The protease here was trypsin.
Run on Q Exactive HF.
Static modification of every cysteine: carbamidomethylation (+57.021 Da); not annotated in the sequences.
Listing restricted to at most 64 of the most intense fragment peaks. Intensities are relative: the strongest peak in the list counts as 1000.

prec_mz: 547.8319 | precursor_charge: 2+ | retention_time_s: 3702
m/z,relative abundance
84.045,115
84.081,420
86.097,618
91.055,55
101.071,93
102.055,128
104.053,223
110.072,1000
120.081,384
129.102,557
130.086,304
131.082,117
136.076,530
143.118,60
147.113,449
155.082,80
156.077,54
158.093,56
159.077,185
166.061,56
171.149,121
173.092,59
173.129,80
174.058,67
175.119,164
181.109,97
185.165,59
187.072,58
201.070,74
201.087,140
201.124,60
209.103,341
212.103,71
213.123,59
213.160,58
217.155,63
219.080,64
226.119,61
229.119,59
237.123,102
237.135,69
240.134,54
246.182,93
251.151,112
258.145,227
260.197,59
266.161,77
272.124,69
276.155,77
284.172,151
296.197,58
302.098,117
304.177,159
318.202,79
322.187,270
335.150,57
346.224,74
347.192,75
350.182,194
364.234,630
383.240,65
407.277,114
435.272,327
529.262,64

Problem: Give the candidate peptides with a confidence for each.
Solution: SAVVEIIVHK (98%)

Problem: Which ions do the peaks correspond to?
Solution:
84.045: immonium E-H2O
84.081: immonium K-NH3
86.097: immonium L/I
102.055: immonium E
110.072: immonium H
129.102: y1-H2O
130.086: y1-NH3
131.082: a2
147.113: y1
159.077: b2
240.134: b3-H2O
258.145: b3
266.161: y2-H2O
284.172: y2
383.240: y3

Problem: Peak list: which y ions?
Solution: y1, y2 and y3.